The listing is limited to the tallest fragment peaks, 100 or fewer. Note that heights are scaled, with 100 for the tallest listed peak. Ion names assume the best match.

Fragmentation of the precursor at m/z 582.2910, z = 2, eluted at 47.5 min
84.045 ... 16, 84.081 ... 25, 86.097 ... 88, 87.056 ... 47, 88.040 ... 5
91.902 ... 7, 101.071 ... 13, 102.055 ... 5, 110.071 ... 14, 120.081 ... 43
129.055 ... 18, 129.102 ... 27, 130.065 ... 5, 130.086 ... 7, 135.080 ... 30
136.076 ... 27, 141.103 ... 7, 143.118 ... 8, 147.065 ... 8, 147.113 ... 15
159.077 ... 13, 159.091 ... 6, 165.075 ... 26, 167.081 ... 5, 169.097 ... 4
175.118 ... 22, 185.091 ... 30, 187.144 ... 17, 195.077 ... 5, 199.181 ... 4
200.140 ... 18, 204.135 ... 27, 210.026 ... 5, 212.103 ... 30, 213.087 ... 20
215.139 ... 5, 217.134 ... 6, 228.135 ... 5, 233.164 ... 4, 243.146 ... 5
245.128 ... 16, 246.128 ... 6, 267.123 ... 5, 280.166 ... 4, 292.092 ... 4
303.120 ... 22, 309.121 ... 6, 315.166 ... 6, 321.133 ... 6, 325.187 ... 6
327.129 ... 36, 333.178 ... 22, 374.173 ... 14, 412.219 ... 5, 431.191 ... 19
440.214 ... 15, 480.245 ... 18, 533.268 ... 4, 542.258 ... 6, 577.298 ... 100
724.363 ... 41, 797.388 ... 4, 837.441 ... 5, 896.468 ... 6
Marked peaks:
Imm-K-NH3: 84.081
Imm-L/I: 86.097
Imm-N: 87.056
a1: 88.040
Imm-F: 120.081
y1-H2O: 129.102
y1-NH3: 130.086
y1: 147.113
a2: 185.091
b2-H2O: 195.077
int(NL-CO): 200.140
int(PN): 212.103
b2: 213.087
int(FP-CO): 217.134
int(NL): 228.135
int(FP): 245.128
b3-H2O: 309.121
y2-H2O: 315.166
int(PNL): 325.187
b3: 327.129
y2: 333.178
a4: 412.219
int(PFE[Carbamidomethyl]): 431.191
b4: 440.214
y3: 480.245
y4: 577.298
y5: 724.363
Peptide call: DPNLFPFE[Carbamidomethyl]K [0.75]; another sequence or form [0.25]

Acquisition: The sample material stems from Homo sapiens. Sample details: strain: HEK293T; material: cells; treatment: paclitaxel (mitotic arrest); time: mitosis; medium: DMEM with 10% fetal bovine serum; extract: anti-FLAG immunoprecipitation, in-gel digest. The proteins underwent trypsin digestion. The instrument in this experiment was Q Exactive HF; ions were fragmented by HCD.